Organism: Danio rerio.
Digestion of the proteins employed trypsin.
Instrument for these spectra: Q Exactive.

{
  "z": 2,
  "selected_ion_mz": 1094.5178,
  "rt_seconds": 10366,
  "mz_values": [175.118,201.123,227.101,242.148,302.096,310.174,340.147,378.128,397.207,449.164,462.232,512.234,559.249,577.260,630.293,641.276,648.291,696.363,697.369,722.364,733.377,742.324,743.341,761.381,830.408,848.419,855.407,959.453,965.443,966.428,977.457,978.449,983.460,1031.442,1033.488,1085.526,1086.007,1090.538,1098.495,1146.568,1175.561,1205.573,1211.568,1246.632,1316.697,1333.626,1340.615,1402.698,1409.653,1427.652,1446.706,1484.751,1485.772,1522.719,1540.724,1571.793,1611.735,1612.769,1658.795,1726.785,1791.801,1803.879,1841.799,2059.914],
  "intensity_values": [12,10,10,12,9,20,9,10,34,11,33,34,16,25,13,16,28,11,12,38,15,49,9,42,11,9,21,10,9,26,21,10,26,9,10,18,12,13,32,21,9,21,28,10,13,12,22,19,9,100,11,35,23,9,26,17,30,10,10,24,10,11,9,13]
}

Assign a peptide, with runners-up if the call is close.
KAFDDAISELDQLTEDSYK 0.99

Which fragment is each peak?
{"310.174": "y2", "397.207": "y3", "512.234": "y4", "641.276": "y5", "742.324": "y6", "855.407": "y7", "983.460": "y8", "1098.495": "y9", "1211.568": "y10", "1340.615": "y11", "1427.652": "y12", "1540.724": "y13", "1726.785": "y15", "1841.799": "y16", "2059.914": "y18", "462.232": "b4", "577.260": "b5", "648.291": "b6", "761.381": "b7", "848.419": "b8", "977.457": "b9", "1090.538": "b10", "1205.573": "b11", "1333.626": "b12", "1446.706": "b13", "1791.801": "b16", "965.443": "y8-H2O", "966.428": "y8-NH3", "1409.653": "y12-H2O", "1522.719": "y13-H2O", "559.249": "b5-H2O", "630.293": "b6-H2O", "830.408": "b8-H2O", "959.453": "b9-H2O", "1658.795": "b15-H2O", "1085.526": "prec-H2O++", "1086.007": "prec-NH3++", "201.123": "internal-IS", "242.148": "internal-QL", "302.096": "internal-DDA", "378.128": "internal-FDD", "449.164": "internal-AFDD"}